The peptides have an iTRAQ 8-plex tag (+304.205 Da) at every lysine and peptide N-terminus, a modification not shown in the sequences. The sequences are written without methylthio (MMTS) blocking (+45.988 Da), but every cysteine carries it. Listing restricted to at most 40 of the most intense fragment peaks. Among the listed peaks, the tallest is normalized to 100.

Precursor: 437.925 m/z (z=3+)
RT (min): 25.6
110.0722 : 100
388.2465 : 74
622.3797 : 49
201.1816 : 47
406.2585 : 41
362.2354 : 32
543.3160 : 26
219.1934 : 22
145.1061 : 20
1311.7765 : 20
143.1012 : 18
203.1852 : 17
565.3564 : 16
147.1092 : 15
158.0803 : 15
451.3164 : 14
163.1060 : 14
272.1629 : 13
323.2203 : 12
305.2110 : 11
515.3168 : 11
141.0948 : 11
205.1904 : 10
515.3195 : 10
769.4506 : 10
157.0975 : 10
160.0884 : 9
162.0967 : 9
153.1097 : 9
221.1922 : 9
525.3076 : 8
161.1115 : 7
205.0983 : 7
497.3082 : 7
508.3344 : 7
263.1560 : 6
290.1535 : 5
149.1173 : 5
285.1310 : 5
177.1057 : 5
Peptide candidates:
#1 THFGGGK, probability 99%
Mods: only the fixed ones
Elemental formula: C45[13C]14H94N16[15N]2O15
Theoretical neutral mass: 1310.7556 Da
Matched intensity: 44%
Annotated peaks:
  110.0722 imm(H)
  622.3797 y4
  406.2585 b1
  543.3160 b2
  565.3564 y3
  451.3164 y1
  272.1629 b2^2
  305.2110 whole tag
  515.3195 a2
  769.4506 y5
  525.3076 b2-H2O
  205.0983 FG internal
  508.3344 y2
  263.1560 b2-H2O^2
  285.1310 HF internal

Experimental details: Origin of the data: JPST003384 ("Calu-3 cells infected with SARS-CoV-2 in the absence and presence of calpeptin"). The biological material was derived from Homo sapiens. Sample details: strain: Calu-3; material: cells. Digestion enzyme: trypsin. Recorded on TripleTOF 5600.